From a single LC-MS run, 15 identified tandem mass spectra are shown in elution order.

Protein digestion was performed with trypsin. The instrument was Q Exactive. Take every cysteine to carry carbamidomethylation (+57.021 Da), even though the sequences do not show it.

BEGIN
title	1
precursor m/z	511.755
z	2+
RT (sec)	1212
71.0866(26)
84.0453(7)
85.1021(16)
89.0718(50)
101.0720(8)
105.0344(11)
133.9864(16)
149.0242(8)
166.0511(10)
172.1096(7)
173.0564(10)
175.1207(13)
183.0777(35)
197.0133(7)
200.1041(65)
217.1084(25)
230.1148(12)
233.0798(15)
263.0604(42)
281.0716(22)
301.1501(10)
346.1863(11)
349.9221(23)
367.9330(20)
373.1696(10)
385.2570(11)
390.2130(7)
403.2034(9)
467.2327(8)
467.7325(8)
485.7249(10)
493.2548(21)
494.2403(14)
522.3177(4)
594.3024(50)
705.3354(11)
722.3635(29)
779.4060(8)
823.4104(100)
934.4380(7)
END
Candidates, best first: {"AQTQTFNGR": 0.99}
Modified residues: none
Matched intensity: 53%
Bonds covered: 6 of 8
Matched peaks:
84.0453  imm. Q-NH3
101.0720  imm. Q
172.1096  a2
175.1207  y1
183.0777  b2-NH3
200.1041  b2
230.1148  internal QT
301.1501  b3
346.1863  y3
403.2034  y7-H2O(2+)
467.2327  y8-H2O(2+)
467.7325  y8-H2O(2+) iso1
493.2548  y4
594.3024  y5
705.3354  y6-NH3
722.3635  y6
823.4104  y7
934.4380  y8-NH3

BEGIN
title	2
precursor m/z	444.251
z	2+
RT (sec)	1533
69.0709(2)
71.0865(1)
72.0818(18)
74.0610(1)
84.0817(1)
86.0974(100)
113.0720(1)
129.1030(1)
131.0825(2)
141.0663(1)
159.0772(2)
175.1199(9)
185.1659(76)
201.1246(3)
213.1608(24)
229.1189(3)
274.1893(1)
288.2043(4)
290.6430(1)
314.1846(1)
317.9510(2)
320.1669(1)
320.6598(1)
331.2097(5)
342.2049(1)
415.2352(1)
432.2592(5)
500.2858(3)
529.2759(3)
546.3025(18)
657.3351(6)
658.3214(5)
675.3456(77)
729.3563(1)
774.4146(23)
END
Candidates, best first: {"IVENTGVR": 0.99}
Modified residues: none
Matched intensity: 95%
Bonds covered: 7 of 7
Matched peaks:
72.0818  imm. V
74.0610  imm. T
86.0974  imm. L/I
131.0825  internal TG-CO
141.0663  internal TG-H2O
159.0772  internal TG
175.1199  y1
185.1659  a2
201.1246  internal VE-CO
213.1608  b2
229.1189  internal VE
274.1893  y2
314.1846  y3-NH3
331.2097  y3
342.2049  b3
415.2352  y4-NH3
432.2592  y4
529.2759  y5-NH3
546.3025  y5
657.3351  y6-H2O
658.3214  y6-NH3
675.3456  y6
774.4146  y7

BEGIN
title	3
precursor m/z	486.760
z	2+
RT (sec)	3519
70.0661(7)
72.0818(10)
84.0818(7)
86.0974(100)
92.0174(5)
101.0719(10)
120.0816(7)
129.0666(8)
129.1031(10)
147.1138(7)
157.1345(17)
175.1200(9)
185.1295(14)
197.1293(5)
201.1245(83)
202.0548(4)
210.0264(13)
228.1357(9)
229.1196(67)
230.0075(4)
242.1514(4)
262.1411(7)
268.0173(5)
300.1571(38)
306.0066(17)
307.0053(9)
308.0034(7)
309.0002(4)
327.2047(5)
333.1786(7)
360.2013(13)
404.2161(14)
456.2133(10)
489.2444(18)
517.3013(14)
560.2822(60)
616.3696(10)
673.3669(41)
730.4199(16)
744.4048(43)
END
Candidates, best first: {"DLALAEANR": 0.99}
Modified residues: none
Matched intensity: 68%
Bonds covered: 6 of 8
Matched peaks:
86.0974  imm. L/I
157.1345  internal LA-CO
175.1200  y1
185.1295  internal LA
201.1245  a2
229.1196  b2
300.1571  b3
360.2013  y3
489.2444  y4
560.2822  y5
673.3669  y6
744.4048  y7
Probable second peptide in the scan: GAINVLAADK, 2+, precursor 486.28. Ions: b2 129.0666, y1 147.1138, b3 242.1514, y2 262.1411, y3 333.1786, y4 404.2161, y5 517.3013, y6 616.3696

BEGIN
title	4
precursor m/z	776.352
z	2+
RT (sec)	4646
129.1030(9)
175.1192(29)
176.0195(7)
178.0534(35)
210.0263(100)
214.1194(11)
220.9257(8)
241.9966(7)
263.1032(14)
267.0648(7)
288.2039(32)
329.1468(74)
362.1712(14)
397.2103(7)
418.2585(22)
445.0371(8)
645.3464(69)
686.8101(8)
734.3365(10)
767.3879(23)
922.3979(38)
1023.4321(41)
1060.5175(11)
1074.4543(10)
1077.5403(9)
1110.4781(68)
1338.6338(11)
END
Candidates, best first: {"VNDLSTGMTDDDLR": 0.99}
Modified residues: none
Matched intensity: 39%
Bonds covered: 7 of 13
Matched peaks:
175.1192  y1
214.1194  b2
288.2039  y2
329.1468  b3
734.3365  y6
922.3979  y8
1110.4781  y10

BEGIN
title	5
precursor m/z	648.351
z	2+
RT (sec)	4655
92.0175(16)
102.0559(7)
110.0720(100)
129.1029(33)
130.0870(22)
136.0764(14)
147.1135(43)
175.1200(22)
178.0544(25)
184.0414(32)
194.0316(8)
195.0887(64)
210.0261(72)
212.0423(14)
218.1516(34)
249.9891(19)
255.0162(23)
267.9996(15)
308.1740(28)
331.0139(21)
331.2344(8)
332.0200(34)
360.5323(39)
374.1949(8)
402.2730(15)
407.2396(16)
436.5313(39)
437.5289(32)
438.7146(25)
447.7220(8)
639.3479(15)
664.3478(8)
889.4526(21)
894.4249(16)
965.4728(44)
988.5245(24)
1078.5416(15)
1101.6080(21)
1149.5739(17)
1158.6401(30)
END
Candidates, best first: {"HGLVEQTEALAK": 0.99}
Modified residues: none
Matched intensity: 59%
Bonds covered: 9 of 11
Matched peaks:
102.0559  imm. E
110.0720  imm. H
129.1029  y1-H2O
130.0870  y1-NH3
147.1135  y1
195.0887  b2
218.1516  y2
308.1740  b3
331.2344  y3
374.1949  b7-H2O(2+)
402.2730  y4
407.2396  b4
438.7146  b8-H2O(2+)
447.7220  b8(2+)
639.3479  parent-H2O(2+)
664.3478  b6
889.4526  y8
894.4249  b8
965.4728  b9
988.5245  y9
1078.5416  b10
1101.6080  y10
1149.5739  b11
1158.6401  y11

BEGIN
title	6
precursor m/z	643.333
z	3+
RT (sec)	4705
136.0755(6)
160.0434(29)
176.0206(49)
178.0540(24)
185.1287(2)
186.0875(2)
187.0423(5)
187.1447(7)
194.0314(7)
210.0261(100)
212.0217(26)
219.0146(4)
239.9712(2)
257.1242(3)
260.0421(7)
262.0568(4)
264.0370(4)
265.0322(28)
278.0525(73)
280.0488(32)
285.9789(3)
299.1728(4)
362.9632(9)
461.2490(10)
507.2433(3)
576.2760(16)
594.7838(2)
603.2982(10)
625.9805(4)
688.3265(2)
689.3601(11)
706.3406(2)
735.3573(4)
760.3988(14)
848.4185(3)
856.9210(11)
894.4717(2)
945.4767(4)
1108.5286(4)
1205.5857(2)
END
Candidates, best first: {"VAQLNVEGTAGQAIDSGAAR": 0.90}
Modified residues: none
Matched intensity: 11%
Bonds covered: 6 of 19
Matched peaks:
299.1728  b3
461.2490  y5
576.2760  y6
689.3601  y7
760.3988  y8
894.4717  b9-H2O
945.4767  y10

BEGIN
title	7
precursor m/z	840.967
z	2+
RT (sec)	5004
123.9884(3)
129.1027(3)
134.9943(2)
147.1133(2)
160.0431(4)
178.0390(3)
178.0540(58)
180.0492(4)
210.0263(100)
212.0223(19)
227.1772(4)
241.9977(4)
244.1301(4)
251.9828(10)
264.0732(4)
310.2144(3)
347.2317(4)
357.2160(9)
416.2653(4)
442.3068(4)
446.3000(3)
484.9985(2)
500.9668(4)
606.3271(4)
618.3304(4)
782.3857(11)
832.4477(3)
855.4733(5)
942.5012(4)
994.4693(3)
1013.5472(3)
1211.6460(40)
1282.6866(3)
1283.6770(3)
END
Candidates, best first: {"LLTAAPTASPNLDAVAR": 0.90}
Modified residues: none
Matched intensity: 24%
Bonds covered: 7 of 16
Matched peaks:
227.1772  b2
244.1301  internal TAA
310.2144  b3-H2O
357.2160  internal LTAA
416.2653  y4
606.3271  y12(2+)
855.4733  y8
942.5012  y9
1013.5472  y10
1211.6460  y12
1282.6866  y13

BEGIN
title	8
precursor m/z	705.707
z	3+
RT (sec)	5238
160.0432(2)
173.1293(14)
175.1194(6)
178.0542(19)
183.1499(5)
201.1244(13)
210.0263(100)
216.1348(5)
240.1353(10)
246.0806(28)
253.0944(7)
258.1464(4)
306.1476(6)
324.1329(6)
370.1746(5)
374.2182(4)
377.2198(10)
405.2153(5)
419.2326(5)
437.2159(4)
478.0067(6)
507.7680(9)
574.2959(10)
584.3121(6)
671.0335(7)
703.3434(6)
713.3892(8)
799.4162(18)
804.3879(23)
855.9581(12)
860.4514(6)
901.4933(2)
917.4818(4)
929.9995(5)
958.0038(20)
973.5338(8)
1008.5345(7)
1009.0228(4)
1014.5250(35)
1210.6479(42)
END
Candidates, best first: {"VTGFLGDSKPVPITEAEAQR": 0.99}
Modified residues: none
Matched intensity: 56%
Bonds covered: 14 of 19
Matched peaks:
173.1293  a2
175.1194  y1
201.1244  b2
216.1348  internal SK
240.1353  b3-H2O
258.1464  b3
306.1476  internal TGF
374.2182  y3
377.2198  a4
405.2153  b4
419.2326  internal TGFL
507.7680  y9(2+)
574.2959  y5
703.3434  y6
713.3892  y13(2+)
799.4162  y15(2+)
804.3879  y7
855.9581  y16(2+)
917.4818  y8
958.0038  y18(2+)
1008.5345  y19(2+)
1014.5250  y9
1210.6479  y11

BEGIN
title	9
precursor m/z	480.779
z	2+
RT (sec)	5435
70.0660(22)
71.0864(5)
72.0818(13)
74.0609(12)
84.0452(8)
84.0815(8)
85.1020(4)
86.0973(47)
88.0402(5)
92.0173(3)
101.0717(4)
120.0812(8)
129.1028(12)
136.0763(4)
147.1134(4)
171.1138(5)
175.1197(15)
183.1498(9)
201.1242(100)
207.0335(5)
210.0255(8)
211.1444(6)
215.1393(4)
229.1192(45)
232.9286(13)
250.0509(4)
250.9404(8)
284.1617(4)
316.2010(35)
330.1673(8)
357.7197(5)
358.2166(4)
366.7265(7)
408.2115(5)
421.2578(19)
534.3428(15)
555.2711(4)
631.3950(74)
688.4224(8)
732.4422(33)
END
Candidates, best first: {"DITPIFVR": 0.99}
Modified residues: none
Matched intensity: 81%
Bonds covered: 5 of 7
Matched peaks:
70.0660  imm. P
72.0818  imm. V
74.0609  imm. T
86.0973  imm. L/I
88.0402  a1
120.0812  imm. F
175.1197  y1
183.1498  internal PI-CO
201.1242  a2
211.1444  internal PI
215.1393  internal IT
229.1192  b2
316.2010  y5(2+)
330.1673  b3
357.7197  y6-H2O(2+)
358.2166  internal PIF
366.7265  y6(2+)
421.2578  y3
534.3428  y4
631.3950  y5
732.4422  y6

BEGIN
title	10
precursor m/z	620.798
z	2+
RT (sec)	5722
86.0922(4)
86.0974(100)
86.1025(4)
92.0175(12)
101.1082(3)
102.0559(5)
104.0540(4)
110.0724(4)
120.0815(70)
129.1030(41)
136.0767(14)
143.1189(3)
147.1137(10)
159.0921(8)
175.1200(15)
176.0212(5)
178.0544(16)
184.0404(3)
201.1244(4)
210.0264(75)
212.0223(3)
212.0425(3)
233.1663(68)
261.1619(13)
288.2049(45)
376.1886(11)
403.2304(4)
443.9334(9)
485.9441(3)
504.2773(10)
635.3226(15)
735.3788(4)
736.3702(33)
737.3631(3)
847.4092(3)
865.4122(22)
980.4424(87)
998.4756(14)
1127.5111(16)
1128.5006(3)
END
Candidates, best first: {"LFDETMTDLR": 0.99}
Modified residues: none
Matched intensity: 68%
Bonds covered: 9 of 9
Matched peaks:
86.0974  imm. L/I
102.0559  imm. E
104.0540  imm. M
120.0815  imm. F
175.1200  y1
233.1663  a2
261.1619  b2
288.2049  y2
376.1886  b3
403.2304  y3
504.2773  y4
635.3226  y5
736.3702  y6
847.4092  y7-H2O
865.4122  y7
980.4424  y8
1127.5111  y9

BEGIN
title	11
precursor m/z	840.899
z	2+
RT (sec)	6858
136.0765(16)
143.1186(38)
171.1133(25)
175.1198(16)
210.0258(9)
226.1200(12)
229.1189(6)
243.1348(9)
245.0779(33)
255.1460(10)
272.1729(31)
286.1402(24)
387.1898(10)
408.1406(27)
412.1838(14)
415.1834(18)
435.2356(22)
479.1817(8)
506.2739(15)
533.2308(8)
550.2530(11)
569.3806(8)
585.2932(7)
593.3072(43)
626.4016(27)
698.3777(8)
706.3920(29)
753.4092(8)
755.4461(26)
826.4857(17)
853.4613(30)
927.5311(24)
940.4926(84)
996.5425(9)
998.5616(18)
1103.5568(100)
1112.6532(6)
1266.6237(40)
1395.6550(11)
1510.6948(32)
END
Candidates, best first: {"AVDEYYSFLSAYPR": 0.99}
Modified residues: none
Matched intensity: 73%
Bonds covered: 12 of 13
Matched peaks:
136.0765  imm. Y
143.1186  a2
171.1133  b2
175.1198  y1
245.0779  internal DE
255.1460  y2-NH3
272.1729  y2
286.1402  b3
387.1898  a4
408.1406  internal DEY
415.1834  b4
435.2356  y3
506.2739  y4
593.3072  y5
706.3920  y6
853.4613  y7
940.4926  y8
1103.5568  y9
1266.6237  y10
1395.6550  y11
1510.6948  y12

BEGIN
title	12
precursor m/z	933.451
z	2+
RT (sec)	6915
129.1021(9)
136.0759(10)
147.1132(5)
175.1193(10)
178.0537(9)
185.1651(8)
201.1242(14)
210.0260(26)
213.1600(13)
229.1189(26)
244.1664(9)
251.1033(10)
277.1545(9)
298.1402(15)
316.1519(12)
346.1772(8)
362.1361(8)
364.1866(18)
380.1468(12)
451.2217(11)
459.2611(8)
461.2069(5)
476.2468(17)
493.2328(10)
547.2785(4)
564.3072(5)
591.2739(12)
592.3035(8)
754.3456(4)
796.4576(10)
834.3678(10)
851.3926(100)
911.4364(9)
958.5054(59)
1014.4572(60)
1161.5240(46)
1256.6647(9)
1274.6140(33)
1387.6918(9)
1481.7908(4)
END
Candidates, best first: {"VESYLLFYPYDNSQK": 0.99}
Modified residues: none
Matched intensity: 71%
Bonds covered: 11 of 14
Matched peaks:
129.1021  y1-H2O
136.0759  imm. Y
147.1132  y1
201.1242  a2
229.1189  b2
251.1033  internal SY
277.1545  internal YL
298.1402  b3-H2O
316.1519  b3
346.1772  internal SYL-H2O
362.1361  internal ESY-H2O
364.1866  internal SYL
380.1468  internal ESY
461.2069  b4-H2O
476.2468  y4
493.2328  internal ESYL
564.3072  a5
591.2739  y5
592.3035  b5
754.3456  y6
834.3678  y7-NH3
851.3926  y7
1014.4572  y8
1161.5240  y9
1274.6140  y10
1387.6918  y11

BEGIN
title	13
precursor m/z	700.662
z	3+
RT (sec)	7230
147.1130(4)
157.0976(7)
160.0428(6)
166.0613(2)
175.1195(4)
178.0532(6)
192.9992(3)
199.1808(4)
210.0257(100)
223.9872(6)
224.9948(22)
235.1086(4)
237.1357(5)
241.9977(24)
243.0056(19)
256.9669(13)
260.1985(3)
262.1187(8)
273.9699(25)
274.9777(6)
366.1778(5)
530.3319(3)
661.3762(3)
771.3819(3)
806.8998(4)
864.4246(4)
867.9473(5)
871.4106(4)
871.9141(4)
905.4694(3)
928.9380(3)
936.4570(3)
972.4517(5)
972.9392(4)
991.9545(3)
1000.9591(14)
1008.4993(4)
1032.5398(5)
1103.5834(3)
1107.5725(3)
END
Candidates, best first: {"VGSDEAWDHAEEIMGNVLK": 0.99}
Modified residues: none
Matched intensity: 19%
Bonds covered: 12 of 18
Matched peaks:
147.1130  y1
157.0976  b2
260.1985  y2
530.3319  y5
661.3762  y6
771.3819  y13(2+)
806.8998  y14(2+)
871.4106  y15(2+)
871.9141  y15(2+) iso1
928.9380  y16(2+)
972.4517  y17(2+)
991.9545  y18-H2O(2+)
1000.9591  y18(2+)
1032.5398  y9
1103.5834  y10

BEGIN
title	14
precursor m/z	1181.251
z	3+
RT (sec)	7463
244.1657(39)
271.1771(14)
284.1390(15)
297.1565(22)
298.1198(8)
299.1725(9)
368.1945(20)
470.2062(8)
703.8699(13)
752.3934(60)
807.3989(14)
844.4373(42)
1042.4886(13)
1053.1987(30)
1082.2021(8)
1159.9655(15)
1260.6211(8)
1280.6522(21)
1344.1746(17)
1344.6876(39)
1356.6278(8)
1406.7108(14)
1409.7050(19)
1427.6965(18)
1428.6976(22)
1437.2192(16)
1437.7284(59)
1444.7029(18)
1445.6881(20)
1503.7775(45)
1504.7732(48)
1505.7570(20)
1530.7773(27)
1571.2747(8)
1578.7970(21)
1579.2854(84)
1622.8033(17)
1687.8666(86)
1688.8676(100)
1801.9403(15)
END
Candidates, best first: {"VAGASPWGEGATTLEWQLPSPPPFHQWEQLPK": 0.90}
Modified residues: none
Matched intensity: 60%
Bonds covered: 9 of 31
Matched peaks:
244.1657  y2
271.1771  a4
284.1390  internal PW
299.1725  b4
368.1945  b5-H2O
470.2062  internal PWGE
703.8699  y11(2+)
752.3934  y12(2+)
844.4373  y14(2+)
1344.1746  y23(2+)
1344.6876  y23(2+) iso1
1406.7108  y11
1427.6965  b15
1428.6976  y25-NH3(2+)
1437.2192  y25(2+)
1503.7775  y12
1504.7732  y12 iso1
1578.7970  y27(2+)
1687.8666  y14
1688.8676  y14 iso1

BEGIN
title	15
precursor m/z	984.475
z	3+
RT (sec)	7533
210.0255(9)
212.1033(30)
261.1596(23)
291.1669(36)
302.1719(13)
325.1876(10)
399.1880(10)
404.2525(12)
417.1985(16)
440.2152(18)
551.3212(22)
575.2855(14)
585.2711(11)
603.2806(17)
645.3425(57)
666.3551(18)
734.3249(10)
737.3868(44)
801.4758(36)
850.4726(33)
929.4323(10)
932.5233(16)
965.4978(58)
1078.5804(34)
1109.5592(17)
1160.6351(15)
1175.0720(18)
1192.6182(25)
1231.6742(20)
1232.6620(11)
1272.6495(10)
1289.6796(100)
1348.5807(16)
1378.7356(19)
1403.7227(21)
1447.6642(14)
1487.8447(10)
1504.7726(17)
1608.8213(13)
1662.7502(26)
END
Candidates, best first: {"SLTDWMANEGKDVTNPNLDIADFIGSK": 0.99}
Modified residues: none
Matched intensity: 82%
Bonds covered: 17 of 26
Matched peaks:
212.1033  internal NP
261.1596  internal FI
291.1669  y3
302.1719  b3
325.1876  internal PNL
399.1880  b4-H2O
404.2525  y4
417.1985  b4
440.2152  internal PNLD
551.3212  y5
575.2855  a5
585.2711  b5-H2O
603.2806  b5
645.3425  y12(2+)
666.3551  y6
734.3249  b6
737.3868  y7
850.4726  y8
965.4978  y9
1078.5804  y10
1109.5592  y21(2+)
1175.0720  y22(2+)
1192.6182  y11
1272.6495  y12-NH3
1289.6796  y12
1348.5807  b12
1403.7227  y13
1447.6642  b13
1504.7726  y14
1662.7502  b15